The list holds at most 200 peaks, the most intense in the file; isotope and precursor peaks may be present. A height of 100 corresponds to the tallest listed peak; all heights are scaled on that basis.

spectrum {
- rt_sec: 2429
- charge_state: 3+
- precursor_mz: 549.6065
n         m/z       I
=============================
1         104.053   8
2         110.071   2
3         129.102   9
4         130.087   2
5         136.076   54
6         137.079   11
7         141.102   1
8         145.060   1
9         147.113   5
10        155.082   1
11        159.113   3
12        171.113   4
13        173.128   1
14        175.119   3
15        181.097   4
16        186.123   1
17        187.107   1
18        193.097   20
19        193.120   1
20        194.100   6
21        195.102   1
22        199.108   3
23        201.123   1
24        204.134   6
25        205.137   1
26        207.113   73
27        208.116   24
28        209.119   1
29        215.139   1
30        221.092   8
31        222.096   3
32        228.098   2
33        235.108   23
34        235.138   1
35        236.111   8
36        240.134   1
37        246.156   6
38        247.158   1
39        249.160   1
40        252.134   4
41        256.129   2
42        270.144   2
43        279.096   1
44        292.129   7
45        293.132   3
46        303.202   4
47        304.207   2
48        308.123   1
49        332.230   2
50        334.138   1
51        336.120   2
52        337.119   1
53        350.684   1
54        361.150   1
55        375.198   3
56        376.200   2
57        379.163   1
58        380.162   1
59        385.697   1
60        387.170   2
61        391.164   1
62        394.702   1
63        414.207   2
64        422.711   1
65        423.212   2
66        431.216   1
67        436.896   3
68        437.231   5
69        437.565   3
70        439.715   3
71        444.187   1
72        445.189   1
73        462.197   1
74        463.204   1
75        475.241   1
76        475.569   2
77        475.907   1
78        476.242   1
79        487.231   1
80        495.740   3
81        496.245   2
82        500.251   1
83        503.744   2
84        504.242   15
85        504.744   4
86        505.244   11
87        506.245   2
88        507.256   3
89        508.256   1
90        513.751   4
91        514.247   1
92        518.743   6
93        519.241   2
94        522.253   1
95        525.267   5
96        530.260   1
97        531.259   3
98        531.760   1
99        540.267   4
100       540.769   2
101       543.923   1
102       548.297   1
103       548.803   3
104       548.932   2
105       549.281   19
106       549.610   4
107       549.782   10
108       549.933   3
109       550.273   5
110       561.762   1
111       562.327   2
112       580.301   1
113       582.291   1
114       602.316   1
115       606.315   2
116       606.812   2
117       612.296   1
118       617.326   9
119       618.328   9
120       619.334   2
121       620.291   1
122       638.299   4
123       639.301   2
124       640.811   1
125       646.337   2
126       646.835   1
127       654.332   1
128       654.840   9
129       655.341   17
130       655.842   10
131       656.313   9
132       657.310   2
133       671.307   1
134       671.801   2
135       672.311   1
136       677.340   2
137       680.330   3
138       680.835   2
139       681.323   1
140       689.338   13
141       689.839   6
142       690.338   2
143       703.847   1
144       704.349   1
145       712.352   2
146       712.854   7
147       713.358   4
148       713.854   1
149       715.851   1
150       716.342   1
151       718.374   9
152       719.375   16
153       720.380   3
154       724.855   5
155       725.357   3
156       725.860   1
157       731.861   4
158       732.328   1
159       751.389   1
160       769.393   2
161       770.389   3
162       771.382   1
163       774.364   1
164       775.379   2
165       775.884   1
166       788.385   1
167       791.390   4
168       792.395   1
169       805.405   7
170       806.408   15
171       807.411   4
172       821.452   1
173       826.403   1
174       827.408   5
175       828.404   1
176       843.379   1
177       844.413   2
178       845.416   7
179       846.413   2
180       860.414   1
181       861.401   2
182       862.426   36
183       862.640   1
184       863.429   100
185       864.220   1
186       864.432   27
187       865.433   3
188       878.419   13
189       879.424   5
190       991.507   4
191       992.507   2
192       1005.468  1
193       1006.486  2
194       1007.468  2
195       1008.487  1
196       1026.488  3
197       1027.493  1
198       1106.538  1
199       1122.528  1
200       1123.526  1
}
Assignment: PTAPGTMISNDTEKGK, 99%
Precursor mass error: -0.3 ppm
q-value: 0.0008
Stretches of unproven order: T12-E13
Explained peaks:
104.053: imm. M
129.102: y1-H2O
130.087: y1-NH3
147.113: y1
171.113: a2
181.097: b2-H2O
186.123: y2-H2O
187.107: y2-NH3
199.108: b2
204.134: y2
205.137: y2 isotope
252.134: b3-H2O
270.144: b3
332.230: y3
439.715: y8++
507.256: b6-H2O
508.256: b6-H2O isotope
525.267: b6
549.610: prec+++
562.327: y5
612.296: y11++
638.299: b7-H2O
639.301: b7-H2O isotope
640.811: y12++
656.313: b7
657.310: b7 isotope
677.340: y6
680.330: y13-H2O++
680.835: y13-H2O++ isotope
689.338: y13++
689.839: y13++ isotope
690.338: y13++ 2nd isotope
715.851: y14-H2O++
716.342: y14-NH3++
724.855: y14++
725.357: y14++ isotope
725.860: y14++ 2nd isotope
751.389: b8-H2O
769.393: b8
774.364: y7-NH3
775.379: y15++
775.884: y15++ isotope
791.390: y7
792.395: y7 isotope
860.414: y8-H2O
861.401: y8-NH3
878.419: y8
879.424: y8 isotope
991.507: y9
992.507: y9 isotope

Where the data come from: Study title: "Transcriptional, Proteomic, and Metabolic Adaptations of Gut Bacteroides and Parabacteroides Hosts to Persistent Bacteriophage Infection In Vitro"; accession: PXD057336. Proteins were cut into peptides with trypsin. The fragmentation method was HCD, and the measurements were made on Orbitrap Exploris 480.